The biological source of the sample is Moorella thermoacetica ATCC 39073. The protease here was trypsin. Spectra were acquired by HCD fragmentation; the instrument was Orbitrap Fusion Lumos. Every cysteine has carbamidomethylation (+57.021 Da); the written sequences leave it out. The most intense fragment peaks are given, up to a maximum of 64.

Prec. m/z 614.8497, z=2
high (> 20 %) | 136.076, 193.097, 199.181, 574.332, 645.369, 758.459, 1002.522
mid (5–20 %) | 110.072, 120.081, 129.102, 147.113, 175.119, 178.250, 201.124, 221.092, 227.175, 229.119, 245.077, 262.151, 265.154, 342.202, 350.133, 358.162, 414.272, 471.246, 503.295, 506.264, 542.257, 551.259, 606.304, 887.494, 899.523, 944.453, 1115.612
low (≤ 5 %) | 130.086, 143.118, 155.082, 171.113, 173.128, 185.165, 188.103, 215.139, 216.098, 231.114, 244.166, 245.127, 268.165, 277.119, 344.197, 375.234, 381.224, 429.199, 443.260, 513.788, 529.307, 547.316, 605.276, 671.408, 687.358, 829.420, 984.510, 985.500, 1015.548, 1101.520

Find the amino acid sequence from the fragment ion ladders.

In neutral form, the 2+ precursor at m/z 614.8497 has a mass of 1227.685 Da.

y series | from C-terminus | start H2O + H+ (19.018):
y1 175.119: +156.101 = R
y2 262.151: +87.032 = S
y3 375.234: +113.083 = L/I
y4 503.295: +128.061 = Q
y5 574.332: +71.037 = A
y6 645.369: +71.037 = A
y7 758.459: +113.090 = L/I
y8 887.494: +129.035 = E
y9 1002.522: +115.028 = D
y10 1115.612: +113.090 = L/I
Whole peptide (MH+) minus the last y ion: 113.08 = L/I

We read the b series from the N-terminus, starting from a proton (1.007):
b2 227.175: +226.168 = perhaps L/I + L/I
b3 342.202: +115.027 = D
b4 471.246: +129.044 = E

Calculated mass 1227.682 Da; matched peptide IIDELAAQISR. Caveat: nothing in these steps tells L from I.

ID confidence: 99%
Annotated peaks: y1 (175.119), y2 (262.151), y3 (375.234), y4 (503.295), y5 (574.332), y6 (645.369), y7 (758.459), y8 (887.494), y9 (1002.522), y10 (1115.612), b2 (227.175), b3 (342.202), b4 (471.246), y2-17 (245.127), y9-18 (984.510), y9-17 (985.500), a2 (199.181), int(IS-28) (173.128), int(IS) (201.124), int(ID) (229.119), int(DE) (245.077), int(IDE) (358.162), int(DELA) (429.199)